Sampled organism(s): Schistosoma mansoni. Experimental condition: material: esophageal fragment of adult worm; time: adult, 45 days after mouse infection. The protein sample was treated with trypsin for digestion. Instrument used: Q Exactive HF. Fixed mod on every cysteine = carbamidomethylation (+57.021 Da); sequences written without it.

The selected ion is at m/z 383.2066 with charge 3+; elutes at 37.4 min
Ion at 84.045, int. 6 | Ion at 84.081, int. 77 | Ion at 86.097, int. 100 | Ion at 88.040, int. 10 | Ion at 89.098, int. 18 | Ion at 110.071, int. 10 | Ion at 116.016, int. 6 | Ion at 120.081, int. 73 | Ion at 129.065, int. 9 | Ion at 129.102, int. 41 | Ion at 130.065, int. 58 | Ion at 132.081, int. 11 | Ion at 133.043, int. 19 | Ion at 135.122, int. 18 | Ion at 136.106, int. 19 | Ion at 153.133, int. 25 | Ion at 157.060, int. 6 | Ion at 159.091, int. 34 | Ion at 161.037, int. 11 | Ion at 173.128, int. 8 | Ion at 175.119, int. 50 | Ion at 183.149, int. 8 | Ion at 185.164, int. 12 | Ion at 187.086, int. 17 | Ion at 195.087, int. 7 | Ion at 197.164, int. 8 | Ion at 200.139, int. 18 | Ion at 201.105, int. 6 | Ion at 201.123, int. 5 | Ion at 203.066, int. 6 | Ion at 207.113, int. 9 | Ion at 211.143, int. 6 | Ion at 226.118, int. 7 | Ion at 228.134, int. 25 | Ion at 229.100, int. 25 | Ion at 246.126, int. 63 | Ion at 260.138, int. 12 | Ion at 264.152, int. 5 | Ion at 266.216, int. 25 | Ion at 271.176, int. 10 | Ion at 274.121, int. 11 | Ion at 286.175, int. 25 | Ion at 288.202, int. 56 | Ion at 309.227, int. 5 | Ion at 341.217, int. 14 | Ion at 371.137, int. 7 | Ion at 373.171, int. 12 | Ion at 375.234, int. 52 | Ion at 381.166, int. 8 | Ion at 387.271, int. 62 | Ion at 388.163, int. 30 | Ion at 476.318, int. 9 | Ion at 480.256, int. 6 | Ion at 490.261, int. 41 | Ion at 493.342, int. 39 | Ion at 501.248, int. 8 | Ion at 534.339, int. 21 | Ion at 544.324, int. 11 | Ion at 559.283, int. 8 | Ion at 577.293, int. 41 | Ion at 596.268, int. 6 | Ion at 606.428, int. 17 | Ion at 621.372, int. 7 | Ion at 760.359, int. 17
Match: DKEPGSFVIR (prob. 0.99)
Theoretical neutral mass: 1146.6033 Da
Precursor error: -4.7 ppm
Bond coverage: 6 of 9
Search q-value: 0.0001
Residues whose order the peaks leave open: D1-E3, P4-G5
Marked peaks: immonium E-18 = 84.05, immonium K-17 = 84.08, immonium L/I = 86.10, a1 = 88.04, immonium F = 120.08, y1 = 175.12, b2-18 = 226.12, y2-17 = 271.18, y2 = 288.20, b3 = 373.17, y3 = 387.27, y4 = 534.34, b6-18 = 596.27, y5 = 621.37